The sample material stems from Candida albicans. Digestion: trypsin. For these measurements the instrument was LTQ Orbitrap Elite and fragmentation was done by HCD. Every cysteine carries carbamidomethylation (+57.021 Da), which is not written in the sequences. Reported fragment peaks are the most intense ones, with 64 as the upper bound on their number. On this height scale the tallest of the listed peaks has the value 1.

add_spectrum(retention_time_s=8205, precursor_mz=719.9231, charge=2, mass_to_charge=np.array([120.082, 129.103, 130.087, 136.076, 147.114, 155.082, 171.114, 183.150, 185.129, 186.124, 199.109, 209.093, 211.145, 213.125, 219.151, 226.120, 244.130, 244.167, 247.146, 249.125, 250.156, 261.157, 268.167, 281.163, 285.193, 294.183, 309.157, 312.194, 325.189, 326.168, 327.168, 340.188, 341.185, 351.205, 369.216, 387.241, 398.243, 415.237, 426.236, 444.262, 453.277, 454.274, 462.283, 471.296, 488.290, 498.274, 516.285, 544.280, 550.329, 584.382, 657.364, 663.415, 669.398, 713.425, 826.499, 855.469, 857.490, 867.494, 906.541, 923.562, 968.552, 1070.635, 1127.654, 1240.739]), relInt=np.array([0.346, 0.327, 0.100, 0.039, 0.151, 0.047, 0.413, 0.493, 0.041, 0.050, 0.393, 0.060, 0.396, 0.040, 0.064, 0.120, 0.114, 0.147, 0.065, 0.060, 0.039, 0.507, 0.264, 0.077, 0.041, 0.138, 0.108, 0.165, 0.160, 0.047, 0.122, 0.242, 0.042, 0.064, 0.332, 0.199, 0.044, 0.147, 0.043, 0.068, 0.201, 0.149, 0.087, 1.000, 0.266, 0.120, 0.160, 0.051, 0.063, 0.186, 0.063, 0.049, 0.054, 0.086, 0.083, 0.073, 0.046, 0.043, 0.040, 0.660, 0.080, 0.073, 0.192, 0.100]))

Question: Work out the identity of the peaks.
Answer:
* 147.114 = y_1
* 261.157 = y_2
* 471.296 = y_4
* 584.382 = y_5
* 713.425 = y_6
* 923.562 = y_8
* 462.283 = y_8(2+)
* 1070.635 = y_9
* 1127.654 = y_10
* 1240.739 = y_11
* 669.398 = y_12(2+)
* 199.109 = b_2
* 312.194 = b_3
* 369.216 = b_4
* 516.285 = b_5
* 855.469 = b_8
* 968.552 = b_9
* 129.103 = y_1-H2O
* 130.087 = y_1-NH3
* 244.130 = y_2-NH3
* 454.274 = y_4-NH3
* 906.541 = y_8-NH3
* 453.277 = y_8-H2O(2+)
* 294.183 = b_3-H2O
* 351.205 = b_4-H2O
* 498.274 = b_5-H2O
* 171.114 = a_2
* 488.290 = a_5
* 183.150 = internal PL-CO
* 211.145 = internal PL
* 268.167 = internal PLG
* 325.189 = internal PIN
* 340.188 = internal PLE
* 415.237 = internal PLGF
* 550.329 = internal PLELP
* 663.415 = internal PLELPI
* 120.082 = immonium F

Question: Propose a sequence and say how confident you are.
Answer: TPLGFPLELPINK (confidence 0.99)